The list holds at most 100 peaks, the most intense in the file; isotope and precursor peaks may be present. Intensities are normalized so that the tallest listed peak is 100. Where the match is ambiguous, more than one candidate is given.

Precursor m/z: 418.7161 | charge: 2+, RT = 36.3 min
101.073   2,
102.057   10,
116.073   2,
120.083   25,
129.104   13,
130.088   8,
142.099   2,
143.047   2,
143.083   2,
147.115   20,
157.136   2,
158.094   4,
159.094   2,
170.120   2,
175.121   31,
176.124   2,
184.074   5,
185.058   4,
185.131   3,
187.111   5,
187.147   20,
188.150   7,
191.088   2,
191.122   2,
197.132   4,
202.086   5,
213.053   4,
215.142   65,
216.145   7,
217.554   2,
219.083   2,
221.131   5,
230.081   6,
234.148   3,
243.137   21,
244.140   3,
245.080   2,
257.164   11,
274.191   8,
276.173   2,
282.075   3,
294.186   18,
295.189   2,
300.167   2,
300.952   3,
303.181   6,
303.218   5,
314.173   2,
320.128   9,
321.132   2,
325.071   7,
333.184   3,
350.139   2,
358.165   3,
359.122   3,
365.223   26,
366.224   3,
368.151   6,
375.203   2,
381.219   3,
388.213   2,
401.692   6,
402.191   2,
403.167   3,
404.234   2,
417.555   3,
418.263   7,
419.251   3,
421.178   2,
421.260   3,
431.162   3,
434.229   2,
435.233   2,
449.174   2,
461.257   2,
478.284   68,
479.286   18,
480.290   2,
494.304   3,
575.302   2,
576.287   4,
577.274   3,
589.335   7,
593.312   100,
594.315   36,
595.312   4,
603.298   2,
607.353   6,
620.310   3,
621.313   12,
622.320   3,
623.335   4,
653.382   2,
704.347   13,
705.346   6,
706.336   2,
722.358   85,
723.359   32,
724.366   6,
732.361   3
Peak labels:
  102.057 imm(E)
  120.083 imm(F)
  129.104 y1-H2O
  130.088 y1-NH3
  147.115 y1
  202.086 a2
  213.053 b2-NH3
  230.081 b2
  276.173 y2-H2O
  294.186 y2
  295.189 y2 M+1
  314.173 int EIA
  358.165 int DEI
  359.122 b3
  365.223 y3
  366.224 y3 M+1
  589.335 y5-H2O
  607.353 y5
Putative peptide: NDEIAFK (almost certain)
Molecular formula: C37H57N9O13 | Monoisotopic mass: 835.4076 Da | Intensity explained: 18%

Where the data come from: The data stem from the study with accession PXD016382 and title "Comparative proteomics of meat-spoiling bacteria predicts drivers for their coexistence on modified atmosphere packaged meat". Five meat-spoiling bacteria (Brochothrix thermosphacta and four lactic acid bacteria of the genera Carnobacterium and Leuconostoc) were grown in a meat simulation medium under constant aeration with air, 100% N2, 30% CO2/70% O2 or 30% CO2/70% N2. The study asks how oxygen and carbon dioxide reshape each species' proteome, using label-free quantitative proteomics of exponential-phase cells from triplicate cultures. Sample conditions: material: bacterial cells; medium: meat simulation medium; time: exponential growth phase. The protein sample was treated with trypsin for digestion. Mass spectrometer: Q Exactive HF-X. Fragmentation method: HCD.